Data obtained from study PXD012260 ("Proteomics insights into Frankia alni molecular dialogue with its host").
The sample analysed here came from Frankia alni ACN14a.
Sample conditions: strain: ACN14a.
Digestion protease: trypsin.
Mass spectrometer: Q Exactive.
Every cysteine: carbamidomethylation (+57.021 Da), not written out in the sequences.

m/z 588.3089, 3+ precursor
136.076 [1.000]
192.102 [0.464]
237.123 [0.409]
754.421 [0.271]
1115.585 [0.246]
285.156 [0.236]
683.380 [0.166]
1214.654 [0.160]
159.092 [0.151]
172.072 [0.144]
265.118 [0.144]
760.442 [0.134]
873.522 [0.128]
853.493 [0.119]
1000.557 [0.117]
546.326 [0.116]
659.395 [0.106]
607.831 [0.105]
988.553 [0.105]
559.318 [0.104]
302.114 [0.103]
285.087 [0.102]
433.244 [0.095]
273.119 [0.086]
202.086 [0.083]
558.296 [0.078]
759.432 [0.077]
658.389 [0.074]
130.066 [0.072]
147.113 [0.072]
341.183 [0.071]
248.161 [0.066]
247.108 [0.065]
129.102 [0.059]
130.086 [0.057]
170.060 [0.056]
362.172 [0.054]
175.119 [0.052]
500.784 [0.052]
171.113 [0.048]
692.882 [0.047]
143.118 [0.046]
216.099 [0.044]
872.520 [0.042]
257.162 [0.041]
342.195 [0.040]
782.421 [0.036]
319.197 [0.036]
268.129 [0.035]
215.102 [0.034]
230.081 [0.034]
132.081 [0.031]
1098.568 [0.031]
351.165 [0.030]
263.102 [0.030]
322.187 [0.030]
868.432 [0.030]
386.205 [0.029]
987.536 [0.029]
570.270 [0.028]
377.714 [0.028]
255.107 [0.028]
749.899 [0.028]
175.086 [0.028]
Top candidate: YTNGLVDFVAHLNATK (near certain, 99%)
Modifications: none
Formula: C80H123N21O24
Precursor mass error: -0.1 ppm
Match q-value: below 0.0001
From protein: DNA gyrase subunit B (gyrB, Q0RUP2)
Position in protein: 228-243
Protein's organism: Frankia alni
Observed mass: 1761.905 Da
Peak annotations:
y1 147.11
y2 248.16
y3 319.20
y4 433.24
y5 546.33
y6 683.38
y6^2 342.20
y7 754.42
y7^2 377.71
y8 853.49
y9 1000.56
y9^2 500.78
y10 1115.59
y10^2 558.30
y11 1214.65
y11^2 607.83
y13^2 692.88
y14^2 749.90
b2 265.12
y1-H2O 129.10
y1-NH3 130.09
y10-NH3 1098.57
b2-H2O 247.11
a2 237.12
a3 351.17
int(GL-CO) 143.12
int(GL) 171.11
int(NG) 172.07
int(VD) 215.10
int(TN) 216.10
int(TNG-H2O) 255.11
int(DF) 263.10
int(TNG) 273.12
int(NGL) 285.16
int(AHL) 322.19
int(VDF) 362.17
int(TNGL) 386.21
immonium Y 136.08
Probably co-isolated: WDLTVAELAR, 2+, precursor 587.32. Ions: y1 175.12, b2 302.11, y5 559.32, y6 658.39, y7 759.43, y8 872.52